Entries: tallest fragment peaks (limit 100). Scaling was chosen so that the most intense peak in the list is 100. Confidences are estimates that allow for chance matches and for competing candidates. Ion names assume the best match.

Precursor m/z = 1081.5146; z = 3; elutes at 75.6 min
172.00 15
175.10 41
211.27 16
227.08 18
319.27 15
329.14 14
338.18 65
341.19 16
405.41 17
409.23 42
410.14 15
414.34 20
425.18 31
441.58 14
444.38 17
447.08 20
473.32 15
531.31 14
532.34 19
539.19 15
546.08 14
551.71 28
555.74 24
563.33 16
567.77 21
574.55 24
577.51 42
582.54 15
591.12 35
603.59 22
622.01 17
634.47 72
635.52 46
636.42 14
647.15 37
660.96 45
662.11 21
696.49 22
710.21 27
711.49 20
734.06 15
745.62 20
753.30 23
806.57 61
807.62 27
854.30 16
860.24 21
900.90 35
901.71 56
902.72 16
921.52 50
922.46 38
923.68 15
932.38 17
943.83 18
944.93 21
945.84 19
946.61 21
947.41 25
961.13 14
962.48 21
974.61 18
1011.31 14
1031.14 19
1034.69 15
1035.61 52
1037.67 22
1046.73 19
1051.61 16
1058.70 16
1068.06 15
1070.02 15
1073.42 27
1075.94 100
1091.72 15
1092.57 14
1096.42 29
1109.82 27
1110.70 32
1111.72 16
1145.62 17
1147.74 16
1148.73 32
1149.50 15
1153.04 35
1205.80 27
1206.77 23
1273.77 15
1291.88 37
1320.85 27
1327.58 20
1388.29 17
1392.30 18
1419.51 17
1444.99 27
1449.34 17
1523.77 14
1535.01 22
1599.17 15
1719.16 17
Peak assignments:
y1 +R 175.10
y2 +Y 338.18
y3 +A 409.23
y5 +PA 577.51
y6 +G 634.47
y8 +GD 806.57
y9 +D 921.52
y10 +I 1034.69
y12 +GN 1205.80
y12++ 603.59
y14++ +NF 734.06
y15 +G 1523.77
b3 +LSQ 329.14
b4 +D 444.38
b8 947.41
b9 +Y 1110.70
b11 +PL 1320.85
b11++ 660.96
y11 or y22++ 1148.73
b29++ or b13 1535.01
p-H2O+++ 1075.94
y3 isotope 410.14
y8 isotope 807.62
b9 isotope 1111.72
y12 isotope 1206.77
Matches: {"LSQDFAQ(deam)RYPLVDGQGNFGNIDGDGPAAYR": 0.70, "LSQDFAQRYPLVDGQGNFGNIDGDGPAAYR at M+1": 0.10}
Precursor neutral mass: 3241.522 Da

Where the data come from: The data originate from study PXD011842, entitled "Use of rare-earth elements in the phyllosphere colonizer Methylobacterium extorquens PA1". In terms of species, the sample is from Methylorubrum extorquens PA1. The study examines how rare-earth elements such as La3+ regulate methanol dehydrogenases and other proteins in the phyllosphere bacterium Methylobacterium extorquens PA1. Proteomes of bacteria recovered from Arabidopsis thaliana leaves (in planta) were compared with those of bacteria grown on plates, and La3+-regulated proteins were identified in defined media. The sample: strain: PA1; material: bacterial cells. Cleaved with trypsin. How were the spectra acquired? On Orbitrap Fusion, using HCD. Fragment masses are of low resolution, good to about 0.5 m/z.